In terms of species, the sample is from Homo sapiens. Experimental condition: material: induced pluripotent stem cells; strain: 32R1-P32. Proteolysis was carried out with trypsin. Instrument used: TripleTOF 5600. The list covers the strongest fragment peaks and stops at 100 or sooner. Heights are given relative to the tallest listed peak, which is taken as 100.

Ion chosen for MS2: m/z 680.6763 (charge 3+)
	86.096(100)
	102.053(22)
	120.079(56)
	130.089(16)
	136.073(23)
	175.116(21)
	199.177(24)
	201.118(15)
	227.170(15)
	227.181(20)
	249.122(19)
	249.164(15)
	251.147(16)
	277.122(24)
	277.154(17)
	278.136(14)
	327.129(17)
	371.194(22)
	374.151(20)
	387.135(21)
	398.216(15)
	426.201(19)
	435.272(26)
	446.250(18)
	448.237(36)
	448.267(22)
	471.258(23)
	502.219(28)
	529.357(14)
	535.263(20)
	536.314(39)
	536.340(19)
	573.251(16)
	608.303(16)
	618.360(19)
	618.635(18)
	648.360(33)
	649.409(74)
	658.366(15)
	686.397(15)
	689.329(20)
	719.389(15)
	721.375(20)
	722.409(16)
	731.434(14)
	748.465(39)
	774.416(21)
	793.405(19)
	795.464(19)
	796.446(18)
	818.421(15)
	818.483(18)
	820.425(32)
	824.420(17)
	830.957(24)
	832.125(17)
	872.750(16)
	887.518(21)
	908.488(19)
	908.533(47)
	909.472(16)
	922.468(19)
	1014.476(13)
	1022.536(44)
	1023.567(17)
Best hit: ESGAVFEAGGLNC[Carbamidomethyl]VLTFIR (prob. 90%)
Modified residues: carbamidomethylation on C13
Formula: C90H142N24O28S
Monoisotopic mass: 2039.0146 Da
Matched intensity: 33%
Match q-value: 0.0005
Protein match: E3 ubiquitin-protein ligase HECTD1 (HECTD1, Q9ULT8)
Residues: 134-152
Precursor neutral mass: 2039.007 Da
Fragment assignments: [(86.10, "immonium L/I"), (649.41, "y5+"), (120.08, "immonium F"), (1022.54, "y8+"), (748.47, "y6+"), (536.31, "y4+"), (435.27, "y3+"), (102.05, "a1+"), (175.12, "y1+"), (426.20, "b5-H2O+"), (908.49, "y7+"), (327.13, "b4-H2O+"), (573.25, "b6-H2O+"), (731.43, "y6-NH3+")]